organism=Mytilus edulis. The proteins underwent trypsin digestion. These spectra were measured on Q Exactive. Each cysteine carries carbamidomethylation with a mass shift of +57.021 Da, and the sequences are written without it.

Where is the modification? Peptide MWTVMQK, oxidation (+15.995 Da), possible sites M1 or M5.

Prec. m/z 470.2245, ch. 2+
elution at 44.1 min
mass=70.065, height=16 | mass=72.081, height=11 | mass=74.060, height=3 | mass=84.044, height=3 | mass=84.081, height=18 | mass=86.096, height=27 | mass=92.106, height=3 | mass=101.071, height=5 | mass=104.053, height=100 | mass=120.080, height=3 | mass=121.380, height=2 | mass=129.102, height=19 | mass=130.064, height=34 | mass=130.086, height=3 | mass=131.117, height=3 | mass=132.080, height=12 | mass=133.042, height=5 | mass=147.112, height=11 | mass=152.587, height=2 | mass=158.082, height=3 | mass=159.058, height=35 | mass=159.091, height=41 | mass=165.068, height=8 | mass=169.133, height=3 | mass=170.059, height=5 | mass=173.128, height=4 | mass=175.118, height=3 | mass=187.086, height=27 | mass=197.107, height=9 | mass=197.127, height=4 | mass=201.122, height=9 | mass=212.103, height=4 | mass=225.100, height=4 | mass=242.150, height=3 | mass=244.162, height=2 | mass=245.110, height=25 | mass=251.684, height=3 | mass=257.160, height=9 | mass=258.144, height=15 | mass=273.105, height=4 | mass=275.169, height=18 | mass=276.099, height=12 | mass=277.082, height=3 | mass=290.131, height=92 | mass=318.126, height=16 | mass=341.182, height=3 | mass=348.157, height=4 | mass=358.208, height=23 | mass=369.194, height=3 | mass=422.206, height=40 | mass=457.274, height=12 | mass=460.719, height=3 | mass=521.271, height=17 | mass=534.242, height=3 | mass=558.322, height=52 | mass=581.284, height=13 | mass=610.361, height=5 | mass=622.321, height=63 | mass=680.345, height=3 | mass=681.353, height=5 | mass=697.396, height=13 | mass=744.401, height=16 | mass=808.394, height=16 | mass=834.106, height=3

ion(s): y3 at 422.206, y4 at 521.271 and y5 at 622.321 | fits: M5 | does not fit: M1. The peptide is MWTVM[Oxidation]QK, with the modification on M5.

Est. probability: 99%
Annotation:
147.112	y1
275.169	y2
422.206	y3
521.271	y4
622.321	y5
808.394	y6
318.126	b2
129.102	y1-H2O
130.086	y1-NH3
257.160	y2-H2O
258.144	y2-NH3
358.208	y3-CH4SO
457.274	y4-CH4SO
558.322	y5-CH4SO
744.401	y6-CH4SO
290.131	a2
173.128	internal TV-CO
201.122	internal TV
276.099	internal M[Oxidation]Q
348.157	internal TVM[Oxidation]
72.081	imm V
74.060	imm T
84.044	imm Q-NH3
84.081	imm K-NH3
101.071	imm Q
104.053	imm M
159.091	imm W